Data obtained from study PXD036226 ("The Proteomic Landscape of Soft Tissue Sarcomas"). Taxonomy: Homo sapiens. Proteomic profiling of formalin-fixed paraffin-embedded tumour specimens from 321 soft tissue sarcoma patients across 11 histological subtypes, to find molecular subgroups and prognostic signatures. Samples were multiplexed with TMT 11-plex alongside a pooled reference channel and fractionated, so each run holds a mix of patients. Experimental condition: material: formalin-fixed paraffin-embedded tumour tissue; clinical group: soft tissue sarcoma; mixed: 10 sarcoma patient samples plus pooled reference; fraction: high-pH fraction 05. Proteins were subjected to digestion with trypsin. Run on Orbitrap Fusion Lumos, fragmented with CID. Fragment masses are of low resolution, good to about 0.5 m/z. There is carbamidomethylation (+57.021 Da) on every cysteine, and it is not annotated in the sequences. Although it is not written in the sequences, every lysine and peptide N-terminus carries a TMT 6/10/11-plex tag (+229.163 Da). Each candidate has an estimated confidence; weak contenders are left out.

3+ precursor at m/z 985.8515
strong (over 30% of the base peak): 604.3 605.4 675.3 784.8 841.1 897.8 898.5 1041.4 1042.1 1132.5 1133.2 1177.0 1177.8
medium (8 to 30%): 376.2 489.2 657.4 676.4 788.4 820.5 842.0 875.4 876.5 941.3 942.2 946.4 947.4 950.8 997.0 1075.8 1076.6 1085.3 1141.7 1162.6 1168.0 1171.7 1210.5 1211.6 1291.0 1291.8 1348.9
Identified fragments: 376.2 = y3 +NSR; 489.2 = y4 +L; 604.3 = y5 +D; 675.3 = y6 +A; 788.4 = y7 +L; 875.4 = y8 +S; 946.4 = y9 +A; 1162.6 = y11 +SE; 657.4 = b4; 820.5 = b5 +Y; 1210.5 = b9; 784.8 = b12^2+ +PFL; 841.1 = b13^2+ +I; 897.8 = b14^2+ +L; 941.3 = b15^2+ +S; 1041.4 = b17^2+ +EA; 1177.0 = b20^2+ +SLA; 1291.0 = b22^2+ +DL; 1075.8 = b18-H2O^2+; 997.0 = b16-H2O^2+ or b16-NH3^2+; 605.4 = y5 isotope; 676.4 = y6 isotope
Sequence: DQIAYSDTSPFLILSEASLADLNSR, secure, 99%
Modified residues: only the fixed ones
Precursor error: +8.5 ppm
Bonds covered: 14 of 24
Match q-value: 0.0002
Protein match: Mitochondrial amidoxime-reducing component 1 (MTARC1, Q5VT66)
Residues: 203-227
Species: Homo sapiens
Neutral mass: 2954.533 Da
Order taken from the database: D1-A4, S6-S9, P10-L12, N23-R25